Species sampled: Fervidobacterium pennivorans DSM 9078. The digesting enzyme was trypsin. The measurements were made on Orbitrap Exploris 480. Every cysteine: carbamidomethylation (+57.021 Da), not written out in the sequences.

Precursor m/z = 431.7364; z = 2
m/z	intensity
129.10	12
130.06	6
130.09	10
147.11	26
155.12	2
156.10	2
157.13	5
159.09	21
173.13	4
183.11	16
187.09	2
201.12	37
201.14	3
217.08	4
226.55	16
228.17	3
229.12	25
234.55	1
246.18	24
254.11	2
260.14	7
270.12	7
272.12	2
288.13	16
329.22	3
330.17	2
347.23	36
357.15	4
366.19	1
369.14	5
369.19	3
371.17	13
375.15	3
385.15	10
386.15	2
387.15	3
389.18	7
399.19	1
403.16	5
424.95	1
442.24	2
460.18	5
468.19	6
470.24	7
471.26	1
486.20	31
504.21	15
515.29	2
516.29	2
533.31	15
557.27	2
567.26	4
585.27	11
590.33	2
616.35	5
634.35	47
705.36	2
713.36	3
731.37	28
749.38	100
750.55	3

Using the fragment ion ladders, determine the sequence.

The neutral mass calculated from the precursor m/z 431.7364 and charge 2+ is 861.458 Da.

Series: y; read from: C-terminus; start: water plus a proton (19.018):
y1 147.11: +128.09 = K
y2 246.18: +99.07 = V
y3 347.23: +101.05 = T
y4 533.31: +186.08 = W
y5 634.35: +101.04 = T
y6 749.38: +115.03 = D
From the final y ion to the whole peptide (MH+): 113.09 = L/I

b series from the N-terminal end, starting value H+ (1.007):
b2 229.12: +228.11 = a gap consistent with D + L/I, or E + V, or M + P
b3 330.17: +101.05 = T

The matched peptide is IDTWTVK, calculated mass 861.460 Da. Telling L from I takes more than these masses.

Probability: 99%
Ions assigned: y1 (147.11), y2 (246.18), y3 (347.23), y4 (533.31), y5 (634.35), y6 (749.38), b2 (229.12), b3 (330.17), y1-H2O (129.10), y1-NH3 (130.09), y2-H2O (228.17), y3-H2O (329.22), y5-H2O (616.35), y6-H2O (731.37), y6-H2O^2+ (366.19), a2 (201.12), internal-DT (217.08), internal-TW-CO (260.14), internal-TW-H2O (270.12), internal-TW (288.13), internal-TWT-H2O (371.17), internal-DTW-H2O (385.15), internal-TWT (389.18), internal-DTW (403.16), internal-DTWT (504.21), imm. W (159.09)